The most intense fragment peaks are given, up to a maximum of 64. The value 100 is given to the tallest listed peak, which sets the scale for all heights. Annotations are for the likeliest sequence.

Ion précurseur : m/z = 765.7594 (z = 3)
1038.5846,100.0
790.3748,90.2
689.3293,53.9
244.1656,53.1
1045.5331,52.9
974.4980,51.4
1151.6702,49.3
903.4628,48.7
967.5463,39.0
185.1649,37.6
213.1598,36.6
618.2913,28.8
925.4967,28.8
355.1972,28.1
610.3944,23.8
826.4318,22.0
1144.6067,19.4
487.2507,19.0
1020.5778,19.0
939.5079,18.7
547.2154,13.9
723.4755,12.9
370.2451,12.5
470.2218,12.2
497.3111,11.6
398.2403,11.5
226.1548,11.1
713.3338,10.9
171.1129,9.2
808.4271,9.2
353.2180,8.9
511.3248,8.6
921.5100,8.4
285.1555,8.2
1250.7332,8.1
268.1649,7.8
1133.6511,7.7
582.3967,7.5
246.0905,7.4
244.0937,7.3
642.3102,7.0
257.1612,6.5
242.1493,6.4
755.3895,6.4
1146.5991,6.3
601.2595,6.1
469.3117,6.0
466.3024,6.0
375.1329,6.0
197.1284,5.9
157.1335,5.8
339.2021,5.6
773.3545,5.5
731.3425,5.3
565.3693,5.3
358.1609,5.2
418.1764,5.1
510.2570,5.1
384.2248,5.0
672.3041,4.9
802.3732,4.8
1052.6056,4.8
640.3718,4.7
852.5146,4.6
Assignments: b11 = 1038.5846, y7 = 790.3748, y6 = 689.3293, y2 = 244.1656, y10 = 1045.5331, y9 = 974.4980, b12 = 1151.6702, y8 = 903.4628, b10 = 967.5463, a2 = 185.1649, b2 = 213.1598, y5 = 618.2913, y3-H2O = 355.1972, b7 = 610.3944, y11 = 1144.6067, y4 = 487.2507, b11-H2O = 1020.5778, b8 = 723.4755, y4-NH3 = 470.2218, b6 = 497.3111, y2-H2O = 226.1548, int LG = 171.1129, int LGGG = 285.1555, b13 = 1250.7332, b12-H2O = 1133.6511, a7 = 582.3967, int MN = 246.0905, int NE = 244.0937, int VAA = 242.1493, y5-NH3 = 601.2595, a6 = 469.3117, int MNE = 375.1329, y7-NH3 = 773.3545, int LED = 358.1609, int TAMN = 418.1764, y6-NH3 = 672.3041, b9 = 852.5146
Peptide call: VLLGGGLLEDAIVAAITAMNEPK [99%]
Modified residues: none
Theoretical neutral mass: 2294.2556 Da
Precursor mass error: +0.3 ppm
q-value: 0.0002
Residues the ladder does not order: V1-L2, L3-G6, N20-E21, P22-K23

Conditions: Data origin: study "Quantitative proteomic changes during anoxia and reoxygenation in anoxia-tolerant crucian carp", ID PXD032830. The sample: organism: Carassius carassius. Protease: trypsin. Data were collected on Q Exactive.